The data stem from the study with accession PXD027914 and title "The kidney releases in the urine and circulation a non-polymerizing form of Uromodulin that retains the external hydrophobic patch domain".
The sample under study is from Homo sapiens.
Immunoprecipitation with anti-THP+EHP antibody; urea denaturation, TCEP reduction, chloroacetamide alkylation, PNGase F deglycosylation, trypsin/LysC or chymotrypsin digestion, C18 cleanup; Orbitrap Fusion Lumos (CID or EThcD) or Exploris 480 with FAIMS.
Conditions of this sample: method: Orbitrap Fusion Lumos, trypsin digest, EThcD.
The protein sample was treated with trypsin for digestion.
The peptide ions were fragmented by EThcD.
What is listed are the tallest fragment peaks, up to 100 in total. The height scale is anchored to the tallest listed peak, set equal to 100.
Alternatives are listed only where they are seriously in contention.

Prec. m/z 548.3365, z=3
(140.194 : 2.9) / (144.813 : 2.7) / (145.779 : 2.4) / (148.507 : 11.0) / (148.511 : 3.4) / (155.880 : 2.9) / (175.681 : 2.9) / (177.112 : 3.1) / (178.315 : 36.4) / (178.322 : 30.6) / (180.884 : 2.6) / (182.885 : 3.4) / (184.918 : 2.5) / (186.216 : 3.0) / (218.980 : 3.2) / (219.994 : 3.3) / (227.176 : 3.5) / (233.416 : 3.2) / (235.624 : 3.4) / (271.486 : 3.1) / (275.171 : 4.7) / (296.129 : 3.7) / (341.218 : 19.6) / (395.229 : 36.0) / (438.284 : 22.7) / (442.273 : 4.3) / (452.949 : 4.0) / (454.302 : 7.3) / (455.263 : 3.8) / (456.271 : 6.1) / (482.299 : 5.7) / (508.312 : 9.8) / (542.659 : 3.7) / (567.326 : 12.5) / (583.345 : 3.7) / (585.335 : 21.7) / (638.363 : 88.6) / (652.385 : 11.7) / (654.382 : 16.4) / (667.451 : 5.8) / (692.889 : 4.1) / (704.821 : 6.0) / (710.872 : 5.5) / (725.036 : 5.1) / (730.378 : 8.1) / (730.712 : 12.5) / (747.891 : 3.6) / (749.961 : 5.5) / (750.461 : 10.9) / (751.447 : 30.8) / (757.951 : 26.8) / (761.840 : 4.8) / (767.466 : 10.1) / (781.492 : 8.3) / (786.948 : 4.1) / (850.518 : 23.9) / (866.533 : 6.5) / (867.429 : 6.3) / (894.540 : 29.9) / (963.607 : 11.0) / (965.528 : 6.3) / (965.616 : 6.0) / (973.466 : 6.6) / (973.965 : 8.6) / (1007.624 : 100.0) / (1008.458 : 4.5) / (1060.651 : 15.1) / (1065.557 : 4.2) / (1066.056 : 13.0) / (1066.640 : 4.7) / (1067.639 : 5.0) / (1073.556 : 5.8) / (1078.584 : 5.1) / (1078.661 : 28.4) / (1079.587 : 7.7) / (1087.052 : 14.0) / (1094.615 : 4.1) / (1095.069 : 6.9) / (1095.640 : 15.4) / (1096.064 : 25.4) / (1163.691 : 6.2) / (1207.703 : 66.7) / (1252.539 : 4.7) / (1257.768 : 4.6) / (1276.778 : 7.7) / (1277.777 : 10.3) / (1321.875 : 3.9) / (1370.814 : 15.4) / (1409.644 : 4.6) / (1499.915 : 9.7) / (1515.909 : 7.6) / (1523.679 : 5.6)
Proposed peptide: QKNVPLPVIAELPPK
Confidence in the match: 99%
Elemental formula: C77H131N19O20
Monoisotopic mass: 1641.9818 Da
Precursor error: +3.6 ppm
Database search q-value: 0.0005
Ions assigned: [(341.218, "y3"), (438.284, "z4"), (454.302, "y4"), (482.299, "y9^2"), (542.659, "parent-17^3"), (567.326, "b5"), (583.345, "y5"), (638.363, "z6"), (654.382, "y6"), (749.961, "z14^2"), (751.447, "z7"), (767.466, "y7"), (850.518, "z8"), (866.533, "y8"), (1060.651, "b10"), (1370.814, "z13"), (1499.915, "z14+1")]